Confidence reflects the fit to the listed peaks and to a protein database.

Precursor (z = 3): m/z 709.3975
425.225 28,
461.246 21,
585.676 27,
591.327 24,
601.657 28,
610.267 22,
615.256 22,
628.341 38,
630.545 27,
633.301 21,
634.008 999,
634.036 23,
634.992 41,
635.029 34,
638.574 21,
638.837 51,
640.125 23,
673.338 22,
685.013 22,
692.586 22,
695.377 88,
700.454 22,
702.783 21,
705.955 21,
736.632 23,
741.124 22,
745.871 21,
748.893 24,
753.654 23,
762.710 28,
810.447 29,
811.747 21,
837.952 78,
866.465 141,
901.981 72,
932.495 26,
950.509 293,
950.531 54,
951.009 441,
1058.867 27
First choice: LLPAGWVLSHLESYKKRE - fairly high
Mods: none | Error: +1.1 ppm | Share of listed intensity explained: 75% | Bonds covered: 7 of 17 | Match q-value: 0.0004 | Species: Mus musculus | Residues whose order the peaks leave open: W6-V7, S9-E12, S13-E18
Peak assignments:
ion	m/z
y7-18^2	461.246
y15^3	601.657
y16^3	634.008
y10^2	638.837
y11^2	695.377
y6	810.447
y13^2	837.952
y14^2	866.465
y15^2	901.981
y16^2	950.509
y16^2 13C	951.009

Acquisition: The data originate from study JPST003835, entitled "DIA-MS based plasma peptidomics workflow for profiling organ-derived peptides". This one is from Mus musculus. Sample details: material: liver; extract: endogenous peptide extract. These are peptides measured without any protease digest. The mass spectrometer used for acquisition was timsTOF HT.